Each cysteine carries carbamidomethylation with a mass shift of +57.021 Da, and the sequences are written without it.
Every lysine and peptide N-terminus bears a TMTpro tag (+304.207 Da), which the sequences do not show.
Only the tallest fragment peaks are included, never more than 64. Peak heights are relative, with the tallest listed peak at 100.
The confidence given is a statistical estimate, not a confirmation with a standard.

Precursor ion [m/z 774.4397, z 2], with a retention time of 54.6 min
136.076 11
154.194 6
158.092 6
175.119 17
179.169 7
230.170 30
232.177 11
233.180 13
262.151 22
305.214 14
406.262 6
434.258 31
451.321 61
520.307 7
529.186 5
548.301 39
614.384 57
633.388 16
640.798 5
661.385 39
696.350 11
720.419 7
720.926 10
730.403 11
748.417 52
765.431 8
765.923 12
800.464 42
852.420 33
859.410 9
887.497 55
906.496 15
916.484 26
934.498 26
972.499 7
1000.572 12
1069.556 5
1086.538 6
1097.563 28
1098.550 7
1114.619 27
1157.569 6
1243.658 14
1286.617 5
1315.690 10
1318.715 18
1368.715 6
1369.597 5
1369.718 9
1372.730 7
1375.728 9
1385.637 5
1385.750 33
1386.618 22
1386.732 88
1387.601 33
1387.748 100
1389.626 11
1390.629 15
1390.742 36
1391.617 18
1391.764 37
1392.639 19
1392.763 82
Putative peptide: ENLSWYK (99%)
Mass error: +0.5 ppm
Bond coverage: 6 of 6
Protein: Dynamin-1 (Dnm1, P39053)
Residues: 548-554
Neutral mass: 1546.865 Da
Termini: one end was not made by the enzyme
Annotation: {"451.32": "y_1 +K", "614.38": "y_2 +Y", "800.46": "y_3 +W", "887.50": "y_4 +S", "1000.57": "y_5 +L", "1114.62": "y_6 +N", "434.26": "b_1 +E", "548.30": "b_2 +N", "661.39": "b_3 +L", "748.42": "b_4 +S", "934.50": "b_5 +W", "1097.56": "b_6 +Y", "730.40": "b_4-H2O", "916.48": "b_5-H2O", "406.26": "a_1", "520.31": "a_2", "633.39": "a_3", "720.42": "a_4", "906.50": "a_5", "765.43": "precursor-H2O²⁺", "765.92": "precursor-NH3²⁺", "136.08": "Imm-Y", "305.21": "intact tag"}

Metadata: Sample species: Mus musculus. Protein digestion was performed with trypsin. Spectra were acquired by HCD fragmentation.